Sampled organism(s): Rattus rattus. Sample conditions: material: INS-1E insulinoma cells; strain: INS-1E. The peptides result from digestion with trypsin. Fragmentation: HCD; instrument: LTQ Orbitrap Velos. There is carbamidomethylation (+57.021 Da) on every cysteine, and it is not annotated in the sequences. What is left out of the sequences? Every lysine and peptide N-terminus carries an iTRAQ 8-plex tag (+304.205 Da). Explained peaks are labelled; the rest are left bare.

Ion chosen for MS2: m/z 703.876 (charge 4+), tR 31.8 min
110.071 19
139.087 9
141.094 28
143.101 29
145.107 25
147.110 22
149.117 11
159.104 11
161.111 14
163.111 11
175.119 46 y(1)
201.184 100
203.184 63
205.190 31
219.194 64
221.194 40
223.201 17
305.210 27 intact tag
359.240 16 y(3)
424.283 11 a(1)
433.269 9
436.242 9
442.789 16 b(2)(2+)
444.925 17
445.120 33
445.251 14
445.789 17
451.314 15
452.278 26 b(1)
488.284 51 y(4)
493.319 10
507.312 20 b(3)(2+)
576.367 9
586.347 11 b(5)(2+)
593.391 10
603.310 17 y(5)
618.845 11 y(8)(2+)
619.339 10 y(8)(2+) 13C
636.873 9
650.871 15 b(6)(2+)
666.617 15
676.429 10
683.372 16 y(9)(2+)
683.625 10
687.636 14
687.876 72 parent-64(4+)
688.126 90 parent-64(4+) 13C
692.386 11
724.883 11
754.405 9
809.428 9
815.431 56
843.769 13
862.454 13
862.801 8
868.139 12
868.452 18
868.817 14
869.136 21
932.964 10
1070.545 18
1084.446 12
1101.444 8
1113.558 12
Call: FKEGTEM(ox)ENSKDELAR
Probability: 99%
Close rivals: none in contention
Formula: C99[13C]21H198N31[15N]3O40S
Calculated monoisotopic mass: 2811.4841 Da
Explained intensity: 32%
Bonds covered: 11 of 15
Measured neutral mass: 2811.475 Da
Residues whose order the peaks leave open: G4-T5, N9-K11, L14-A15